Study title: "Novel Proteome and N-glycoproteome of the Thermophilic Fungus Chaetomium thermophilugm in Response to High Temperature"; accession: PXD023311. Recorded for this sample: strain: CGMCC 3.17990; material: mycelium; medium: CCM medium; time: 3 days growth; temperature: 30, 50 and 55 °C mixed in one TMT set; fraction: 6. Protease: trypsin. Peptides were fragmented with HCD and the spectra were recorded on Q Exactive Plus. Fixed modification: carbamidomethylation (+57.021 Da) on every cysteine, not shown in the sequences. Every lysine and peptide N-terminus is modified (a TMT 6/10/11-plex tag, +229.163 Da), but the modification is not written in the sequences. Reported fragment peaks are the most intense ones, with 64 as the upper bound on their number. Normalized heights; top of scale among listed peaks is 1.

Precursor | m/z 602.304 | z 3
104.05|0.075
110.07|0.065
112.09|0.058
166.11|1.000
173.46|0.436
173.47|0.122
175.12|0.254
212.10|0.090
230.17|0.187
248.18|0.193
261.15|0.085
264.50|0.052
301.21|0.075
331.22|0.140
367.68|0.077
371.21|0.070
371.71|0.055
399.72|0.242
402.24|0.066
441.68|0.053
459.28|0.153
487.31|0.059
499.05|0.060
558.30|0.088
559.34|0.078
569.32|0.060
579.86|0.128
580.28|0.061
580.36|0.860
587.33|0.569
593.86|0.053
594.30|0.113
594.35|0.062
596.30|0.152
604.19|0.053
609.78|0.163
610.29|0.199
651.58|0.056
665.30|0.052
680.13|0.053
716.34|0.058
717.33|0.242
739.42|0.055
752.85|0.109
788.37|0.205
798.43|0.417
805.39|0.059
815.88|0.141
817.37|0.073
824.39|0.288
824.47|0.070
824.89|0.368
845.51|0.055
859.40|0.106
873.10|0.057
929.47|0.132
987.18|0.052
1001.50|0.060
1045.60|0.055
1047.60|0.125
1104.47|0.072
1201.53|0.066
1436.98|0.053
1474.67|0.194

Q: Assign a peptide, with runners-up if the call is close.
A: AASQPGGMAAGSSGN[Deamidated]RR
Confidence in the match: high

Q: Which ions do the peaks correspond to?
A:
y1: 175.12
y2: 331.22
y2++: 166.11
y7++: 367.68
y8: 805.39
y13++: 609.78
y15++: 717.33
y16++: 752.85
b1: 301.21
b3: 459.28
b4: 587.33
b7: 798.43
b8: 929.47
b15: 1474.67
y7-H2O: 716.34
y8-NH3: 788.37
y9-NH3: 859.40
y12-NH3: 1104.47
y13-NH3: 1201.53
y14-NH3++: 665.30
b4-H2O: 569.32
a4: 559.34
p-H2O+++: 596.30
int. PGG: 212.10
imm M: 104.05
imm R-NH3: 112.09
tag ion: 230.17
y13++ iso1: 610.29

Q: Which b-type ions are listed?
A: b1, b3, b4, b7, b8 and b15.